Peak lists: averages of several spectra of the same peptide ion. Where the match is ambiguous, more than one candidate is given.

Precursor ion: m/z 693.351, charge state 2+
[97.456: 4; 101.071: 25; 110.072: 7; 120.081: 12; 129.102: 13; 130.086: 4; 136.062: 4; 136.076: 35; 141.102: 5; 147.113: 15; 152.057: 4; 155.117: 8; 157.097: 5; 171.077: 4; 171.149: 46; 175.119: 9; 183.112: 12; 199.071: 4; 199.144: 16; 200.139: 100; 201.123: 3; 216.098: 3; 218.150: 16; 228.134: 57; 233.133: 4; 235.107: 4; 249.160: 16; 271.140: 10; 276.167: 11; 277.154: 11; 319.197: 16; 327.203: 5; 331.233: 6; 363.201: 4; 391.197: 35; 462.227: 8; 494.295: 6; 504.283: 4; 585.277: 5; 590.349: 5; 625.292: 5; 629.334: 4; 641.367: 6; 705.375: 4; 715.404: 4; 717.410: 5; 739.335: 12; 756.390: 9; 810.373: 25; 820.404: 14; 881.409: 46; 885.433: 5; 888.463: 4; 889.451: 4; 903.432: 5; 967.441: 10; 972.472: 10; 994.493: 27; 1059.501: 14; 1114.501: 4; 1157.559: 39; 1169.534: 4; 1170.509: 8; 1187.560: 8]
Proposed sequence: VVQSSEDFYLAK (secure)
Formula: C63H96N14O21
Theoretical neutral mass: 1384.6874 Da
Share of listed intensity explained: 43%
Bond coverage: 10 of 11
Fragment ions: 200.139: y2-H2O | 171.149: a2 | 136.076: immonium Y | 101.071: immonium Q | 218.150: y2 | 199.144: b2 | 147.113: y1 | 1059.501: y9 | 129.102: y1-H2O | 120.081: immonium F | 972.472: y8 | 756.390: y6 | 1187.560: y10 | 494.295: y4 | 331.233: y3 | 641.367: y5 | 585.277: y10-H2O++ | 327.203: b3 | 885.433: y7 | 130.086: y1-NH3 | 201.123: y2-NH3

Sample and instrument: The sample is from Escherichia coli. Fragmentation mode: HCD.